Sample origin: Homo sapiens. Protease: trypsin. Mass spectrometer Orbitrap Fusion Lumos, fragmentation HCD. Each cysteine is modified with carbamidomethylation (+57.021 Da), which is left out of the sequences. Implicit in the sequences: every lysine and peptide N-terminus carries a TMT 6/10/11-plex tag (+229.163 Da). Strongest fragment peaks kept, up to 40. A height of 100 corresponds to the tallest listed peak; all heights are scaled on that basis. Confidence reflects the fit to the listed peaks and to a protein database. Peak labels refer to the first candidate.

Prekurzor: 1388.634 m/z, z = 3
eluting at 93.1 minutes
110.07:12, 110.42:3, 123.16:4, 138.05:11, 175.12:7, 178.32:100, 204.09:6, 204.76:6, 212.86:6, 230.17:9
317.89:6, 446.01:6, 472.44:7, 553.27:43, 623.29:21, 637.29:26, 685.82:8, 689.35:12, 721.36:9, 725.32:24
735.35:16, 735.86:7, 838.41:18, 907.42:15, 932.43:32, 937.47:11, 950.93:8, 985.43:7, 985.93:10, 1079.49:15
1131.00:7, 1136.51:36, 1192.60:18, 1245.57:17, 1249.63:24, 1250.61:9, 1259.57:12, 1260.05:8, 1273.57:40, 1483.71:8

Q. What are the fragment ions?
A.
* 553.27 = y5
* 1273.57 = b9
* 1136.51 = b8
* 932.43 = b6
* 637.29 = b9 2+
* 725.32 = y7
* 1249.63 = y13
* 1192.60 = y12
* 838.41 = y8
* 735.35 = b11 2+
* 1079.49 = b7
* 907.42 = b14 2+
* 689.35 = b4
* 1259.57 = b20 2+
* 110.07 = imm. H
* 937.47 = y9
* 985.93 = b16-NH3 2+
* 230.17 = cleaved tag
* 950.93 = b15 2+
* 1483.71 = y15
* 685.82 = b10 2+
* 175.12 = y1
* 1131.00 = b18 2+

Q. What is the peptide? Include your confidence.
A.
  GSWEQDFGHPVSQESSWSQEYSFGPSAVLGDFGSSR (99%)